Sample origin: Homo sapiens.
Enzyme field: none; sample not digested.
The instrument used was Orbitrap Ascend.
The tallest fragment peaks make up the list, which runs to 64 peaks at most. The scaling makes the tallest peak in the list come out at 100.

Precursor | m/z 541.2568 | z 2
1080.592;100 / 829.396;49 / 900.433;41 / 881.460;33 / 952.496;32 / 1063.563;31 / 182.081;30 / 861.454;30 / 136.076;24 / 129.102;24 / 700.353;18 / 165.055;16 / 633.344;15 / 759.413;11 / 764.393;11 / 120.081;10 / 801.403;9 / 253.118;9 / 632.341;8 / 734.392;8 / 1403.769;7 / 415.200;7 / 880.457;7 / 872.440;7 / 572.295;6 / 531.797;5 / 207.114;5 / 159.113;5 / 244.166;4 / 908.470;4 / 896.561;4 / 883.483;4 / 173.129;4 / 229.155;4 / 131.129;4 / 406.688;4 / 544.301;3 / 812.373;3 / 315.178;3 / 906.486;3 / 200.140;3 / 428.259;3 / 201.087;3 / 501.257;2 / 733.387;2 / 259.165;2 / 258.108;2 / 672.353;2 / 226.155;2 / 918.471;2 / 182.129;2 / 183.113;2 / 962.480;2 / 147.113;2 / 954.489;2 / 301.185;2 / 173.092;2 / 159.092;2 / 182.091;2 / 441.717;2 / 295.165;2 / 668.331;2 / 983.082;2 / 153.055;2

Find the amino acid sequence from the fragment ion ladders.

Precursor at m/z 541.2568 and 2+, hence neutral mass 1080.499 Da.

b series, read from the N-terminus, beginning at a proton (1.007):
b 315.178: +314.171 = a mass that would fit K + W
b 501.257: +186.079 = W
b 572.295: +71.038 = A
b 700.353: +128.058 = Q
b 829.396: +129.043 = E
b 900.433: +71.037 = A
From the last b ion up to MH+ less water: 163.06 = Y

From these steps alone: <314.171>WAQEAY.

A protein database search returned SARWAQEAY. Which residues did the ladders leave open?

SAR weighs 314.170, for the gap of 314.171.
The peptide's calculated mass is 1080.499 Da.

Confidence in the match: near certain
Ions assigned: 182.081 y_1, 253.118 y_2, 315.178 b_3, 501.257 b_4, 572.295 b_5, 700.353 b_6, 829.396 b_7, 415.200 b_7++, 900.433 b_8, 812.373 b_7-NH3, 406.688 b_7-NH3++, 441.717 b_8-H2O++, 544.301 a_5, 672.353 a_6, 801.403 a_7, 872.440 a_8, 136.076 imm(Y), 159.092 imm(W)
Likely also present: KAFTPFSGPK, 2+, precursor 540.30. Ions: 147.113 y_1, 200.140 b_2, 244.166 y_2, 301.185 y_3, 632.341 y_6, 733.387 y_7, 880.457 y_8